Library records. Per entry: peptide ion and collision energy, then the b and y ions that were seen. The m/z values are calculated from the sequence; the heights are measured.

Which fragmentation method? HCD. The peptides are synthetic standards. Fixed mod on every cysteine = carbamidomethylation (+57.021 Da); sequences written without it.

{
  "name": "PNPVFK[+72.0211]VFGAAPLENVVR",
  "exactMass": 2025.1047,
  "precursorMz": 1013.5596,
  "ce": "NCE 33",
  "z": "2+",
  "m_z": [1172.64,1271.71,1025.57,212.10,1618.90,1471.83,826.48,408.22,897.52,309.16,175.12,968.55,755.41,555.29,487.30,1815.02,854.48,274.19],
  "height": [1000,613,541,449,441,389,354,230,198,191,153,146,143,141,104,68,64,27],
  "annotation": ["y(11)","y(12)","y(10)","b(2)","y(14)","y(13)","y(7)","b(4)","y(8)","b(3)","y(1)","y(9)","b(6)","b(5)","y(4)","y(16)","b(7)","y(2)"]
}

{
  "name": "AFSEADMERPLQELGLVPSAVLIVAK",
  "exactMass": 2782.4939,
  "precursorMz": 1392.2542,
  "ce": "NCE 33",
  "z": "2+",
  "m_z": [218.15,837.89,317.22,1886.93,1037.44,430.30,147.11,897.58,752.84,543.39,1787.86,894.44,1504.67,1375.63,219.11,1674.78,1247.57,1617.76,642.45,809.38,621.25,435.19,1239.69,306.14,943.97,881.33,506.22,752.29,1283.68,713.49,1166.75,996.65,1747.07],
  "height": [1000,934,878,783,601,550,542,440,399,383,354,315,280,221,208,208,180,136,127,125,122,120,108,99,99,86,85,66,58,39,33,33,32],
  "annotation": ["y(2)","b(15)++","y(3)","b(17)","b(9)","y(4)","y(1)","y(9)","b(13)++","y(5)","b(16)","b(16)++","b(13)","b(12)","b(2)","b(15)","b(11)","b(14)","y(6)","b(14)++","b(6)","b(4)","y(23)++","b(3)","b(17)++","b(8)","b(5)","b(7)","b(24)++","y(7)","y(12)","y(10)","y(17)"]
}

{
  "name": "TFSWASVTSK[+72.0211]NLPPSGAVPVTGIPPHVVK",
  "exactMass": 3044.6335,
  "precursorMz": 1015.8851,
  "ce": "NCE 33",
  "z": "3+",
  "m_z": [676.41,1143.69,826.48,947.57,1651.95,249.12,1394.70,846.52,336.16,1554.90,482.31,579.36,1242.76,572.35,173.13,593.27,246.18,1046.64,1370.82,1457.85,789.50,147.11,779.37,880.42,345.25,621.88,1281.61,777.95,1167.57,902.45,338.71,522.23],
  "height": [1000,634,357,169,163,110,80,65,64,62,55,51,39,32,32,29,26,25,23,21,21,19,17,17,15,13,13,12,12,9,8,8],
  "annotation": ["y(6)","y(11)","y(17)++","y(9)","y(17)","b(2)","b(12)","y(8)","b(3)","y(16)","y(4)","y(5)","y(12)","y(11)++","y(3)++","b(5)","y(2)","y(10)","y(14)","y(15)","y(7)","y(1)","b(7)","b(8)","y(3)","y(12)++","b(11)","y(16)++","b(10)","b(17)++","y(6)++","b(4)"]
}